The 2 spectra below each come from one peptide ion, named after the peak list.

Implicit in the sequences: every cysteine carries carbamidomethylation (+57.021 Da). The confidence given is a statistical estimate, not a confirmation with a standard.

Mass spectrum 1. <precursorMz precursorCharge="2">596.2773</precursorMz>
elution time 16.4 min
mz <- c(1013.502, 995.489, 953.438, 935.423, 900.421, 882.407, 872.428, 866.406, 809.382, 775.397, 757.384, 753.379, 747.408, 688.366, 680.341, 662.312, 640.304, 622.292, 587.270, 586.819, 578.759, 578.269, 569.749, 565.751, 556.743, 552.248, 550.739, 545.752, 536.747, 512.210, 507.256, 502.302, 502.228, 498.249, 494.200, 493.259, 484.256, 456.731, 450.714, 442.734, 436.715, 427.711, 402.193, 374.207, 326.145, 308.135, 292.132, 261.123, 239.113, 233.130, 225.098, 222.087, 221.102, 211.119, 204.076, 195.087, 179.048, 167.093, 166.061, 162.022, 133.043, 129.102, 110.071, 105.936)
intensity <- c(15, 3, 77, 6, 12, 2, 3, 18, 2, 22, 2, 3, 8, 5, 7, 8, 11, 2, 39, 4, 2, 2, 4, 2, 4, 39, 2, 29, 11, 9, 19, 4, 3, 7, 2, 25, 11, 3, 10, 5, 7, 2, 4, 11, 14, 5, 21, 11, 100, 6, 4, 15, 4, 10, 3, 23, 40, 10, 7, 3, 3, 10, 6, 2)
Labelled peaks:
y1+: 179.048
y2+: 292.132
y4+: 552.248
y5+: 680.341
y6+: 809.382
y7+: 866.406
y8+: 953.438
y9++: 545.752
b2+: 239.113
b3+: 326.145
b5+: 512.210
b6+: 640.304
b8+: 900.421
b8++: 450.714
b9+: 1013.502
b9++: 507.256
y8-H2O+: 935.423
y9-H2O++: 536.747
b2-H2O+: 221.102
b3-H2O+: 308.135
b5-H2O+: 494.200
b6-H2O+: 622.292
b8-H2O+: 882.407
b9-H2O+: 995.489
b9-H2O++: 498.249
a2+: 211.119
a8+: 872.428
precursor-H2O++: 587.270
internal HS: 225.098
internal PY-CO: 233.130
internal PY: 261.123
internal PYI: 374.207
internal SGEK: 402.193
internal KPYI: 502.302
immonium H: 110.071
immonium C(cam): 133.043
Ranking: {"THSGEKPYIC": 0.99}
Monoisotopic mass: 1190.5390 Da
Bond coverage: 8 of 9
Precursor neutral mass: 1190.540 Da
Order not fixed by the main ion series: P7-Y8

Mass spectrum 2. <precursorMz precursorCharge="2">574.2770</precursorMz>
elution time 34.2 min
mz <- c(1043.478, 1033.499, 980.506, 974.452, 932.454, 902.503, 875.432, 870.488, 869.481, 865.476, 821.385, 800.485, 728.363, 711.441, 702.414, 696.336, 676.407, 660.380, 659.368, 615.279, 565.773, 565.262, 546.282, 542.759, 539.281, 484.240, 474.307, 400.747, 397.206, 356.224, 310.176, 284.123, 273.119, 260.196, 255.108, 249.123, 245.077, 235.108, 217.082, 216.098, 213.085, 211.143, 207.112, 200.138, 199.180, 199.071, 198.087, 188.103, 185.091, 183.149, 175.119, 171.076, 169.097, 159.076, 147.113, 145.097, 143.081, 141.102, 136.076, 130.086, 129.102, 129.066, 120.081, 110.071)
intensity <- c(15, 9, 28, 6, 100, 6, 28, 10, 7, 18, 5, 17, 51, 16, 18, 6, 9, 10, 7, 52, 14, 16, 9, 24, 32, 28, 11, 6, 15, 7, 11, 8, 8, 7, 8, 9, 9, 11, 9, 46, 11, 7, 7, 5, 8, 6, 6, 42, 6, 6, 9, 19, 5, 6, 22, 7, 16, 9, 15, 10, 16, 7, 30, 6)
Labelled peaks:
y1+: 147.113
y2+: 310.176
y3+: 397.206
y4+: 484.240
y5+: 615.279
y6+: 728.363
y7+: 875.432
y8+: 932.454
y9+: 1033.499
b2+: 216.098
b3+: 273.119
y1-H2O+: 129.102
y1-NH3+: 130.086
b2-H2O+: 198.087
b2-NH3+: 199.071
b3-H2O+: 255.108
a2+: 188.103
internal TG: 159.076
immonium F: 120.081
immonium Y: 136.076
Ranking: {"NTGFLMSSYK": 0.99}
Monoisotopic mass: 1146.5379 Da
Bond coverage: 9 of 9
Precursor neutral mass: 1146.539 Da
Order not fixed by the main ion series: none

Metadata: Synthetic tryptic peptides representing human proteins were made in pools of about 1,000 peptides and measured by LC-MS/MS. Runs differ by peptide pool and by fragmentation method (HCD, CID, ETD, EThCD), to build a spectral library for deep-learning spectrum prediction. Instrument used: Orbitrap Fusion ETD. Fragmentation used: HCD. Origin: chemical peptide synthesis.